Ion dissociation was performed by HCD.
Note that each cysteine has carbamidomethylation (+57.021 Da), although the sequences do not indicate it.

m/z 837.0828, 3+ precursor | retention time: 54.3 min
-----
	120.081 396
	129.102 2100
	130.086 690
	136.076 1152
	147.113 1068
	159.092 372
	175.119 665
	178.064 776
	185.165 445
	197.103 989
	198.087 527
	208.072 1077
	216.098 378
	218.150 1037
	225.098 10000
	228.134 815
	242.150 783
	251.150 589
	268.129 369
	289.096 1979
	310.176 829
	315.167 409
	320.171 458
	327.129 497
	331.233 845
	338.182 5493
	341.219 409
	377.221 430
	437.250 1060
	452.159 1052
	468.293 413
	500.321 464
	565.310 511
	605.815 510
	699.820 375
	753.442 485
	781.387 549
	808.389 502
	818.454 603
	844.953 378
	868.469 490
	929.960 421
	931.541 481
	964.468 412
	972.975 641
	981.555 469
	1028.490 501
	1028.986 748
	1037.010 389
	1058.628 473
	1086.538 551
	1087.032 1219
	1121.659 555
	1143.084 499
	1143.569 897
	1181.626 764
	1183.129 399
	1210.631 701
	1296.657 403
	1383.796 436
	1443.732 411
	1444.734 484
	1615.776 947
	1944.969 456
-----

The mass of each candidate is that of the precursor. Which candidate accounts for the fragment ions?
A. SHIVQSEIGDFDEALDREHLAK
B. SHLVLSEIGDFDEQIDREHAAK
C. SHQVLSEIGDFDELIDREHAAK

Which one? A, SHIVQSEIGDFDEALDREHLAK.

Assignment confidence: 99%
Ion assignments:
y1: 147.113
y2: 218.150
y3: 331.233
y4: 468.293
y6: 753.442
y6^2+: 377.221
y7: 868.469
y8: 981.555
y10: 1181.626
y11: 1296.657
y12: 1443.732
y14: 1615.776
y14^2+: 808.389
y17: 1944.969
y17^2+: 972.975
y18^2+: 1037.010
y19^2+: 1086.538
y20^2+: 1143.084
b2: 225.098
b3: 338.182
b4: 437.250
b5: 565.310
b7: 781.387
y1-H2O: 129.102
y1-NH3: 130.086
y17-NH3^2+: 964.468
y18-NH3^2+: 1028.490
b3-H2O: 320.171
a2: 197.103
QS-H2O internal: 198.087
QS internal: 216.098
VQ internal: 228.134
HI internal: 251.150
VQS internal: 315.167
IVQ internal: 341.219
imm(F): 120.081
y18-NH3^2+ 13C: 1028.986
y19^2+ 13C: 1087.032
y12 13C: 1444.734